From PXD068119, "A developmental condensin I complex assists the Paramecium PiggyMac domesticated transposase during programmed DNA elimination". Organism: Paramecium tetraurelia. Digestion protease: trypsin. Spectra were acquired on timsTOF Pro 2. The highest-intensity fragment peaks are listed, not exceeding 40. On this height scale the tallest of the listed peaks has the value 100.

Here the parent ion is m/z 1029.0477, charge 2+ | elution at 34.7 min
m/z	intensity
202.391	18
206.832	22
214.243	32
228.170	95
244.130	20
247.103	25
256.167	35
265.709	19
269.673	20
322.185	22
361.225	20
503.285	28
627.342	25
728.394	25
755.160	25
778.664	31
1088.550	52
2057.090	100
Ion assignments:
y(4): 503.285
y(9): 1088.550
b(2) +(cam)-VV: 256.167
b(5) +DKQ: 627.342
b(6) +T: 728.394
a(2): 228.170
prec: 2057.090
DK internal: 244.130
Rank 1: (cam)-VVDKQTQLTQDQIQEVK (doubtful, 30%); or another sequence or form (leaning, 70%)